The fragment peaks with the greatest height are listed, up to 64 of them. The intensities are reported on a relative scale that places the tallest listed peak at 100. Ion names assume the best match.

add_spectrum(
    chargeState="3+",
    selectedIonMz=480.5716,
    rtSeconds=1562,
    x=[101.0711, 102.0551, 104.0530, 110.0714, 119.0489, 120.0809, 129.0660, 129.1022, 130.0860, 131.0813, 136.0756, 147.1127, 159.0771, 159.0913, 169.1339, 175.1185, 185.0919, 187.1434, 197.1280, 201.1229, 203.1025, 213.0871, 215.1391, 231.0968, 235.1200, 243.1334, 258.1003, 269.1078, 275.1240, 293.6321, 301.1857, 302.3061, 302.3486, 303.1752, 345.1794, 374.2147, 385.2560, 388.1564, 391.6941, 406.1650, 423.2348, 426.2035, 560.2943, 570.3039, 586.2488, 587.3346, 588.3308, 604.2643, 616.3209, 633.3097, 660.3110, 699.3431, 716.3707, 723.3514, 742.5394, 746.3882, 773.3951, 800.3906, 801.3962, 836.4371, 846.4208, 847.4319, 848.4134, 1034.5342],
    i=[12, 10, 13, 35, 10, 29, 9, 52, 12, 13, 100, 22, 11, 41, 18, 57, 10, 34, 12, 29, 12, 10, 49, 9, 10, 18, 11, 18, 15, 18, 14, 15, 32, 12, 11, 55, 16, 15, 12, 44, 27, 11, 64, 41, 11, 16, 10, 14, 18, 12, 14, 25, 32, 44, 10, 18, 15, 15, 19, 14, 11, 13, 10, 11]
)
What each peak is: 175.1185: y1, 303.1752: y2, 374.2147: y3, 560.2943: y4, 723.3514: y5, 836.4371: y6, 1034.5342: y8, 269.1078: b2, 406.1650: b3, 604.2643: b5, 388.1564: b3-H2O, 586.2488: b5-H2O, 293.6321: b5-H2O 2+, 699.3431: b6-H2O, 187.1434: internal-TI-CO, 197.1280: internal-TI-H2O, 215.1391: internal-TI, 235.1200: internal-HP, 275.1240: internal-HH, 101.0711: imm(Q), 104.0530: imm(M), 110.0714: imm(H), 136.0756: imm(Y), 159.0913: imm(W)
ID: MHHPTIYWAQR [very high, 99%]
Elemental formula: C66H94N20O15S
Precursor mass error: +0.1 ppm
Matched intensity: 52%
Bonds covered: 8 of 10
Protein match: Wos2/ putative p23-like domain protein (QR46_4209, A0A132NP66)
Neutral mass: 1438.693 Da

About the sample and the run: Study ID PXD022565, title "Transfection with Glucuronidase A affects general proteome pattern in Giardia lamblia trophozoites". The sample was prepared from Giardia duodenalis assemblage B. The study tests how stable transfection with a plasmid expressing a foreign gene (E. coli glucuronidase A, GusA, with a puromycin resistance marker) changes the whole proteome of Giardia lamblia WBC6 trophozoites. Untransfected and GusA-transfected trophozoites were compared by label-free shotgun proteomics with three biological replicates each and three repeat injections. Recorded for this sample: strain: WBC6; material: trophozoites; genotype: wild type (untransfected); medium: modified TYI-S-33. The enzyme used for digestion was trypsin. These are HCD spectra acquired on Q Exactive HF.